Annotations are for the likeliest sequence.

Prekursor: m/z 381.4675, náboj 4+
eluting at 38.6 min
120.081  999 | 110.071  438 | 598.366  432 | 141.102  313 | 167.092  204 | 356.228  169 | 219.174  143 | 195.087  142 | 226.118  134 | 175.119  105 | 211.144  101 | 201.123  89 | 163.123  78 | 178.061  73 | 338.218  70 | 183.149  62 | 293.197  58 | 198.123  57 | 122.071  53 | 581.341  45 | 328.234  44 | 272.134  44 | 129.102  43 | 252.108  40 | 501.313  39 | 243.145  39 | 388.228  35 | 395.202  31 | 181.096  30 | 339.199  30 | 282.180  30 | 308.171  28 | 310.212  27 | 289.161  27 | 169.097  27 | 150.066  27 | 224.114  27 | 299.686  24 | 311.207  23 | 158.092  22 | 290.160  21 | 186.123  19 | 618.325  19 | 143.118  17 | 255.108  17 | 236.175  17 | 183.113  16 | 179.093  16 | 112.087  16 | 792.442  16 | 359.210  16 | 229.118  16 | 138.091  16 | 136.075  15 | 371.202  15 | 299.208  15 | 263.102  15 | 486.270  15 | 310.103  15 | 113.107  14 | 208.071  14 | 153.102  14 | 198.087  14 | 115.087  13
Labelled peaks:
- 120.081: F immonium
- 110.071: H immonium
- 598.366: y5
- 167.092: internal GH-CO
- 356.228: b3
- 195.087: internal GH
- 226.118: b2-NH3
- 175.119: y1
- 211.144: internal PL
- 201.123: internal DL-CO
- 338.218: b3-H2O
- 183.149: internal PL-CO
- 581.341: y5-NH3
- 328.234: a3
- 272.134: y2-NH3
- 501.313: y4
- 243.145: b2
- 388.228: y3
- 339.199: b3-NH3
- 308.171: internal LGH
- 310.212: internal PLV
- 289.161: y2
- 299.686: y5++
- 158.092: y1-NH3
- 186.123: b1
- 618.325: b5
- 112.087: R-NH3 immonium
- 792.442: y7
- 229.118: internal DL
- 371.202: y3-NH3
- 263.102: internal FD
- 486.270: b4-NH3
Top hit: (+57.02)-KGLFDLGHPLVNR
Estimated confidence: 50%
Next best: K(+57.02)GLFDLGHPLVNR, probability 25%; another sequence or form, probability 25%

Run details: The proteins underwent trypsin digestion. Frag. method: HCD.